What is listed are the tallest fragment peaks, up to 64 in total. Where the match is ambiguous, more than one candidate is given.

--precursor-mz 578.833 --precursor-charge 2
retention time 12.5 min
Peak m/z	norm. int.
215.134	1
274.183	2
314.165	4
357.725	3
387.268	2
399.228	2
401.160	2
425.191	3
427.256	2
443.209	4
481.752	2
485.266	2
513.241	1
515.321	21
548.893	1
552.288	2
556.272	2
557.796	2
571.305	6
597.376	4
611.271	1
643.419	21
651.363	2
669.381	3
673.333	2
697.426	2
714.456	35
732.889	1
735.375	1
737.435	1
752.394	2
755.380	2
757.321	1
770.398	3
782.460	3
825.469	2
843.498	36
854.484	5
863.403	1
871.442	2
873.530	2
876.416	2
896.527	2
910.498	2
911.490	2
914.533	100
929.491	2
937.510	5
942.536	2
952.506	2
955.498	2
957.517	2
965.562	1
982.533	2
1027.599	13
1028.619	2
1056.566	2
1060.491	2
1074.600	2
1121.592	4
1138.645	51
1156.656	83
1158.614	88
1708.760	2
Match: EIAEAKQIVR
Chance of being right: 0.99
Intensity explained: 60%; Backbone bonds with an ion: 9 of 9; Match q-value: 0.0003; Protein match: THO complex subunit 2 (THOC2, Q8NI27); Residues: 302-311
Fragment assignments:
914.533	y(8)
1156.656	parent
843.498	y(7)
714.456	y(6)
515.321	y(4)
643.419	y(5)
1027.599	y(9)
443.209	b(4)
314.165	b(3)
357.725	y(6)^2
770.398	b(7)
425.191	b(4)-H2O
982.533	b(9)
896.527	y(8)-H2O
387.268	y(3)
752.394	b(7)-H2O
1028.619	y(9) M+1
697.426	y(6)-NH3
274.183	y(2)
215.134	a(2)

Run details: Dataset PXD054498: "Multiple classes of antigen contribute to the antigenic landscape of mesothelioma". The sample is from Homo sapiens. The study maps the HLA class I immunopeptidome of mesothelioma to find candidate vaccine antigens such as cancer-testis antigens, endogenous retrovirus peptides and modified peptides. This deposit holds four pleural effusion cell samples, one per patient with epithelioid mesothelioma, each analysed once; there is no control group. Experimental condition: material: pleural effusion cells; clinical group: epithelioid malignant pleural mesothelioma; extract: HLA class I peptides (W6/32 immunoprecipitation). No protease was used to prepare these peptides. Measured on Bruker Daltonics timsTOF series.